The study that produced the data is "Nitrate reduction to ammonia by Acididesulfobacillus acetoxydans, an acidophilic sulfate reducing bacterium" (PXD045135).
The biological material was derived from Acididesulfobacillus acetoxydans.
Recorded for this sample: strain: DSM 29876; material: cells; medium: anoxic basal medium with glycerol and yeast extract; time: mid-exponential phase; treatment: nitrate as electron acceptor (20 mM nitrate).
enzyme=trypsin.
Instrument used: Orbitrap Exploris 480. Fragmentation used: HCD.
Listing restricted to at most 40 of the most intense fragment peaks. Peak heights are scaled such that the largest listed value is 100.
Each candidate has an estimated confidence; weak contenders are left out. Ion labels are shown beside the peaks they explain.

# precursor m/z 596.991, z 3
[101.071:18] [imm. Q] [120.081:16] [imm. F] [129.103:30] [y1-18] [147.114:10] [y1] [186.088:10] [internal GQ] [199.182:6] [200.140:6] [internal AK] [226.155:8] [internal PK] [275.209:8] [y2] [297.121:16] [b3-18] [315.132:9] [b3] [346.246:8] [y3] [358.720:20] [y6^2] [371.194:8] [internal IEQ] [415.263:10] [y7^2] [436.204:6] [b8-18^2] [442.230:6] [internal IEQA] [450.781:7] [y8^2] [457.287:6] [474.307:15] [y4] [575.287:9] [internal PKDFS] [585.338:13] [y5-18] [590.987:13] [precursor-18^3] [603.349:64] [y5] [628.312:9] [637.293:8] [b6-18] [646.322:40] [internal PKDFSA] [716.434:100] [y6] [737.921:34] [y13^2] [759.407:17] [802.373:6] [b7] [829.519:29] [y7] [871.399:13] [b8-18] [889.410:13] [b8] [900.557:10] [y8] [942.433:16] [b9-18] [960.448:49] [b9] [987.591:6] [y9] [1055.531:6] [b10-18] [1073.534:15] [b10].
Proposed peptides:
1. EGQPKDFSAIIEQAKK	0.99
Mods: none | Molecular formula: C79H129N21O26 | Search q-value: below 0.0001 | From protein: Hydroxylamine reductase (hcp, A0A8S0W699) | Position in protein: 342-357 | Order taken from the database: E1-Q3, P4-F7